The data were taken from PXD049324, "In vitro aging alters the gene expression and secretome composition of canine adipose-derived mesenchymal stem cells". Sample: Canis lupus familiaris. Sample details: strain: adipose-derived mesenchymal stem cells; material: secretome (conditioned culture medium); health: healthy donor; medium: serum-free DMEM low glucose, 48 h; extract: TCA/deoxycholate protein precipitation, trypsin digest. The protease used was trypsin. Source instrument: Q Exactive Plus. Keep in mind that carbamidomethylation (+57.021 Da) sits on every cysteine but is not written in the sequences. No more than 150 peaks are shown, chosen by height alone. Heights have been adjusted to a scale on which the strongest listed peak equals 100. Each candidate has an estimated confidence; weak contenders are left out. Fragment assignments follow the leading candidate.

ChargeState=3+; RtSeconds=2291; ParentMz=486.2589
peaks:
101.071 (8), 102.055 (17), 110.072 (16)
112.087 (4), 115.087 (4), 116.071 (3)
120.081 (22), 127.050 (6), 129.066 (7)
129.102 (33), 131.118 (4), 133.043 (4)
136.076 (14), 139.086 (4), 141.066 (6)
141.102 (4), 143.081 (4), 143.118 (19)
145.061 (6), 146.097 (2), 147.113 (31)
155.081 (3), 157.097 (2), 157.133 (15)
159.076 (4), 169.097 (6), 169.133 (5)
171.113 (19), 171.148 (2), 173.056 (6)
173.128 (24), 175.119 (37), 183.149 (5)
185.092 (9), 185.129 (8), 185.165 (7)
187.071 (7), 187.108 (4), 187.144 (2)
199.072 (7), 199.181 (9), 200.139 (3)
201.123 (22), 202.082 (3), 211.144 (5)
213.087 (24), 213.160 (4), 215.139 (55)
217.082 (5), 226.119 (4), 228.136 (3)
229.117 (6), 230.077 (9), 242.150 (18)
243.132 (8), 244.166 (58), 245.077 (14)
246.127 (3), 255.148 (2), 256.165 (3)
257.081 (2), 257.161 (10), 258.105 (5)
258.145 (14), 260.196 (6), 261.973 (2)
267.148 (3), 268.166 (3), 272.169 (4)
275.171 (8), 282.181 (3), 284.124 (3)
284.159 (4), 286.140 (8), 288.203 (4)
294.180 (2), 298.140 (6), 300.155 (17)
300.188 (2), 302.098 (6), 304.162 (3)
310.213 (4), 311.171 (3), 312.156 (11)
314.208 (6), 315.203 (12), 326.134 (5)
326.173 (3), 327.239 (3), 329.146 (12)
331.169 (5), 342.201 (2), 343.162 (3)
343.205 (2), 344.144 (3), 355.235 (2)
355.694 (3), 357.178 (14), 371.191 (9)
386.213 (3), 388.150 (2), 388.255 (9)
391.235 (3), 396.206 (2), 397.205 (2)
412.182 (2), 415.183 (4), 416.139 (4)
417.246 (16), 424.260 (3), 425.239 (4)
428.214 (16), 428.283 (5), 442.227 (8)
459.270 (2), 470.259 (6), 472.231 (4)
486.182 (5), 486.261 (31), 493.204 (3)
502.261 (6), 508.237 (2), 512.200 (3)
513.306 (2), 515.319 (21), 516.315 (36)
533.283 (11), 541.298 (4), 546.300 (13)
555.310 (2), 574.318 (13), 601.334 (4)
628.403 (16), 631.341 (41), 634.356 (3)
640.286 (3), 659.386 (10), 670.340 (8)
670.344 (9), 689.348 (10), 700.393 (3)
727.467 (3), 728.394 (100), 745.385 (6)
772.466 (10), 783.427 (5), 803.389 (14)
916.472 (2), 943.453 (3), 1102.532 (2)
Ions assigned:
| m/z | ion |
|---|---|
| 101.071 | imm(Q) |
| 102.055 | imm(E) |
| 129.102 | y(1)-H2O |
| 143.118 | a(2) |
| 147.113 | y(1) |
| 171.113 | b(2) |
| 242.150 | b(3) |
| 257.161 | y(2)-H2O |
| 258.145 | y(2)-NH3 |
| 275.171 | y(2) |
| 327.239 | a(4) |
| 355.235 | b(4) |
| 388.255 | y(3) |
| 470.259 | b(5) |
| 486.261 | precursor^3 |
| 513.306 | a(6) |
| 541.298 | b(6) |
| 574.318 | y(5) |
| 670.344 | y(13)-H2O^2 |
| 689.348 | y(6) |
| 803.389 | y(7) |
| 916.472 | y(8) |
| 1102.532 | y(10) |
Putative peptide: VAAIDALNDGELQK - good
Mods: none; Formula: C62H105N17O23; Intensity explained: 21%; Precursor neutral mass: 1455.755 Da; Residues whose order the peaks leave open: V1-A2, G10-E11